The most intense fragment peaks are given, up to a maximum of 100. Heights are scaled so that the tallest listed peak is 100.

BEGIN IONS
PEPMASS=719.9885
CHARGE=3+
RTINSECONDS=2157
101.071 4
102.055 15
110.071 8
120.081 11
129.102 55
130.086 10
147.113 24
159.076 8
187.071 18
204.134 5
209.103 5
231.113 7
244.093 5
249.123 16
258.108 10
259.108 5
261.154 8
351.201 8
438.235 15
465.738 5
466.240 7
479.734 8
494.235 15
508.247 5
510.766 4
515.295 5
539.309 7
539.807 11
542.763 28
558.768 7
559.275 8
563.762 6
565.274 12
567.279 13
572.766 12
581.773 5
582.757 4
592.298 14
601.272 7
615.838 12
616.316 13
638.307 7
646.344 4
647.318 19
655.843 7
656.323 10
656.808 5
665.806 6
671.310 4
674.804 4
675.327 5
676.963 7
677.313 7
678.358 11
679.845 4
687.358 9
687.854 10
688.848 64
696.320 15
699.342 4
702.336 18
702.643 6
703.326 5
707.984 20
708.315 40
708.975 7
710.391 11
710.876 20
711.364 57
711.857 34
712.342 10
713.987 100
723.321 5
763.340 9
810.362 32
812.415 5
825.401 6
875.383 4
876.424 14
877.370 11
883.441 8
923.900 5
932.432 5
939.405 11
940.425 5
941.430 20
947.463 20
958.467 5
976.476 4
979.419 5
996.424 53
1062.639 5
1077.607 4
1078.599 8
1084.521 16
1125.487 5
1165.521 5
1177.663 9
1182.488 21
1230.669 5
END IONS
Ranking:
#1 EFKKQEGEGEGENEESGFK | 99%
Mods: none
Monoisotopic mass: 2156.9498 Da
Mass error: -2.8 ppm
Intensity explained: 40%
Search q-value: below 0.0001
Order taken from the database: E1-F2, K4-E8, G9-E10, G17-F18
Matched peaks: 101.071 [imm(Q)], 102.055 [a1], 120.081 [imm(F)], 129.102 [y1-H2O], 130.086 [y1-NH3], 147.113 [y1], 244.093 [int GEG], 249.123 [a2], 259.108 [b2-H2O], 351.201 [y3], 438.235 [y4], 479.734 [b8-H2O 2+], 508.247 [b9-H2O 2+], 515.295 [b4-H2O], 567.279 [y5], 572.766 [b10-H2O 2+], 581.773 [b10 2+], 601.272 [b11-H2O 2+], 665.806 [b12-H2O 2+], 674.804 [b12 2+], 696.320 [y6], 713.987 [precursor-H2O 3+], 723.321 [b13-NH3 2+], 810.362 [y7], 877.370 [y16 2+], 923.900 [b17-H2O 2+], 932.432 [y17-H2O 2+], 939.405 [y8], 941.430 [y17 2+], 958.467 [b8-H2O], 976.476 [b8], 996.424 [y9], 1182.488 [y11]

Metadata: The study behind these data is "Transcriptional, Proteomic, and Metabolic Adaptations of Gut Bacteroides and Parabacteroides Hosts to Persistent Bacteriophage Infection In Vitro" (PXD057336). The proteins were cleaved with trypsin. Spectra were acquired by HCD fragmentation; the instrument was Orbitrap Exploris 480.